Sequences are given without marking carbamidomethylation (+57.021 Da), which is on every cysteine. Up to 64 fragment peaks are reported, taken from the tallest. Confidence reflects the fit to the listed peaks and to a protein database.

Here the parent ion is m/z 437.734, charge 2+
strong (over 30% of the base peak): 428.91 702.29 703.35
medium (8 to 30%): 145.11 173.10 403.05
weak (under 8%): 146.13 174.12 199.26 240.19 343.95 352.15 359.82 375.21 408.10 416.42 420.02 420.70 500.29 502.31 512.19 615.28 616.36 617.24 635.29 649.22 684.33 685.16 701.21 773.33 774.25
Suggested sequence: TASDFISK(+6)
Probability: 0.99
PTMs: a heavy SILAC label on K8; Elemental formula: C32[13C]6H61N9O14; Share of listed intensity explained: 81%; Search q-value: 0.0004; Observed mass: 873.453 Da; Stretches of unproven order: F5-I6, S7-K8
Marked peaks: 702.29: y(6) | 428.91: parent-H2O²⁺ | 703.35: y(6) M+1 | 173.10: b(2) | 145.11: a(2) | 615.28: y(5) | 500.29: y(4) | 773.33: y(7) | 240.19: y(2) | 774.25: y(7) M+1 | 635.29: b(6) | 616.36: y(5) M+1

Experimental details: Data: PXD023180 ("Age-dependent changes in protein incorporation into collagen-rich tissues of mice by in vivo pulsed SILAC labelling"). The sample originates from Mus musculus. Sample conditions: treatment: pulsed SILAC heavy lysine diet. Protease for the digest: trypsin. Method used for fragmentation: CID. MS2 resolution: low (0.5 m/z tolerance).